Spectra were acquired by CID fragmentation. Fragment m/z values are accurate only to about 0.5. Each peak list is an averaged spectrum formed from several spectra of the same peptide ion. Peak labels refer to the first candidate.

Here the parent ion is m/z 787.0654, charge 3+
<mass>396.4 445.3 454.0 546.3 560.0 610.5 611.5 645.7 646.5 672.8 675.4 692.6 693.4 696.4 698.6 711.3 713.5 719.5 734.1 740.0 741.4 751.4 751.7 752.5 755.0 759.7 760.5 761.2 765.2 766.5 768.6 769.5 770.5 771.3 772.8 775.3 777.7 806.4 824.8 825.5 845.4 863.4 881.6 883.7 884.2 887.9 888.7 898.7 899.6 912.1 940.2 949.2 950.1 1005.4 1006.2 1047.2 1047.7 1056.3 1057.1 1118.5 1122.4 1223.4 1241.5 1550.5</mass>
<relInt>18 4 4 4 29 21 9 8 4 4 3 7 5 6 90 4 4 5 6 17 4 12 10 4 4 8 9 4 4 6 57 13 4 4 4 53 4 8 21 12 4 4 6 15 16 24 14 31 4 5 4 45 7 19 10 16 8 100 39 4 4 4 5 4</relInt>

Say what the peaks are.
396.4 -> y6²⁺, 1118.5 -> y9, 560.0 -> y9²⁺, 610.5 -> y10²⁺, 696.4 -> y12²⁺, 740.0 -> y13²⁺, 768.6 -> y14²⁺, 898.7 -> y16²⁺, 949.2 -> y17²⁺, 1005.4 -> y18²⁺, 1056.3 -> y19²⁺, 711.3 -> b6, 881.6 -> b8, 1241.5 -> b12, 1047.2 -> y19-H2O²⁺, 698.6 -> y19-H2O³⁺, 445.3 -> b4-H2O, 546.3 -> b5-H2O, 806.4 -> b7-H2O, 863.4 -> b8-H2O

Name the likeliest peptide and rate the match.
TFTLTFLGSTATPDDPYEVKR, probability 0.99

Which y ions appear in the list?
y6, y9, y10, y12, y13, y14, y16, y17, y18 and y19.

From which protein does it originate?
N-acyl-aromatic-L-amino acid amidohydrolase (carboxylate-forming) (Acy3, Q5M876), residues 72 to 92.

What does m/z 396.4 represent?
Identity of m/z 396.4: y6²⁺ - the last 6 residues (PYEVKR), charge 2+.

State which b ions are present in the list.
b6, b8 and b12.